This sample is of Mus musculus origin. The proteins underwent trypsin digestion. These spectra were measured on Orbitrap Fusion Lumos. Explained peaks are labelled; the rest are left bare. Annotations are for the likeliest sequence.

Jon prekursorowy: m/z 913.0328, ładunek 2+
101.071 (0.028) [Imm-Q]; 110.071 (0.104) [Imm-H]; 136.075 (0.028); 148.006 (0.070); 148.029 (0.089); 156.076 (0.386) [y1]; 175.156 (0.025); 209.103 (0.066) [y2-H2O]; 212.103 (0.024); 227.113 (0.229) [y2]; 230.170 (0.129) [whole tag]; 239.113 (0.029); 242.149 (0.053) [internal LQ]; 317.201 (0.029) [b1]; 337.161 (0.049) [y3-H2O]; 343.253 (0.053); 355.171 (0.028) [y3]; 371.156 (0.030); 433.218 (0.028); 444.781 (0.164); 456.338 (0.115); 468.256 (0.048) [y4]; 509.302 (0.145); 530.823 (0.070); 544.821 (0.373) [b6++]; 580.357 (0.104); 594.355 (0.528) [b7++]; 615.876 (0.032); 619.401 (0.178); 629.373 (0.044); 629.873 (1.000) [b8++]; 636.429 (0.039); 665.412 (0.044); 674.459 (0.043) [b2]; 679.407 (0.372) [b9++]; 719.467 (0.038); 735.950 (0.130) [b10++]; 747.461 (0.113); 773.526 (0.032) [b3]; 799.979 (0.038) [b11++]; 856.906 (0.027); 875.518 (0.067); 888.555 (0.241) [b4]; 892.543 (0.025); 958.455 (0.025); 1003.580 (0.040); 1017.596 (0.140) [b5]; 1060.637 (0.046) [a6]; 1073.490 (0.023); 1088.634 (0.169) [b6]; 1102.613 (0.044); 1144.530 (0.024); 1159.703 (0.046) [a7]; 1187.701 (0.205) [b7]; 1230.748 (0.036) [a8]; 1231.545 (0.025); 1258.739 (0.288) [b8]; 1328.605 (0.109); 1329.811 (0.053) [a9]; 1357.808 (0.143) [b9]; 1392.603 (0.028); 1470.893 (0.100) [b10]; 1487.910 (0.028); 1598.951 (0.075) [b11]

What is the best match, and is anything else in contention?
[TMT6plex]-SK[TMT6plex]VDEAVAVLQAH, probability 99%

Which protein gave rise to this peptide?
Polyadenylate-binding protein 1 (Pabpc1, P29341), residues 605 to 617 (not unique: other genes encoding it, 1).

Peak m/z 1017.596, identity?
m/z 1017.596 corresponds to b5, i.e. the first 5 residues (SKVDE), charge 1+.

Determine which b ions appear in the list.
b1, b2, b3, b4, b5, b6, b7, b8, b9, b10 and b11.

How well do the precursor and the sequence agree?
m/z (calc) = 913.0328; error = 0.0 ppm.